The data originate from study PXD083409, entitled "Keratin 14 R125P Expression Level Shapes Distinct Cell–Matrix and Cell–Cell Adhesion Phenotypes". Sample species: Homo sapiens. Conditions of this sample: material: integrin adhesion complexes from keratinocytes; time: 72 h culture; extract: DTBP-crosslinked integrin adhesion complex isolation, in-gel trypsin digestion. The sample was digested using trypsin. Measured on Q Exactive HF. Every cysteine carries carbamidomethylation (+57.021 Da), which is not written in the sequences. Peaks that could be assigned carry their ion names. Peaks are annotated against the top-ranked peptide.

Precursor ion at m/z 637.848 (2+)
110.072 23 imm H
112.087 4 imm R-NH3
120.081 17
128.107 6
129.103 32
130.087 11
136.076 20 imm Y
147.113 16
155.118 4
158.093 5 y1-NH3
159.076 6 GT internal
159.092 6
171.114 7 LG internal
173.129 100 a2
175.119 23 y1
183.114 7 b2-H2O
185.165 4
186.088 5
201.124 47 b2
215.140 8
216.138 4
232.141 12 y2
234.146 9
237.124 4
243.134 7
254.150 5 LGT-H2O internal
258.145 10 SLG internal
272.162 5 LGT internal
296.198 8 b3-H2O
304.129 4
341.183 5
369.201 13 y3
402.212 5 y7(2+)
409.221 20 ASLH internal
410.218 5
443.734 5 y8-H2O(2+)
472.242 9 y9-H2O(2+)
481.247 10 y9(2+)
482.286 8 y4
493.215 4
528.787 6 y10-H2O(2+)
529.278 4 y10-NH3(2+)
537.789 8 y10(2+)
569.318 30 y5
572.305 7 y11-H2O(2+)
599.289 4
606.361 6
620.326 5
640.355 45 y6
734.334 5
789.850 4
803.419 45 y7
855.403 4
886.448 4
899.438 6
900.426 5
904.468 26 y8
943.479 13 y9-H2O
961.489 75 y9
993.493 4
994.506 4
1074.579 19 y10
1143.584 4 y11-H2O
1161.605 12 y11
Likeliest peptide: LSLGTYASLHGR (0.99)
Calculated mass: 1273.6779 Da
Intensity explained: 76%
Backbone bonds with an ion: 11 of 11
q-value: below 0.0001
Protein: LIM domain and actin-binding protein 1 (LIMA1, Q9UHB6)
Residues: 424-435
Protein's organism: Homo sapiens
Precursor neutral mass: 1273.681 Da
Order not fixed by the main ion series: none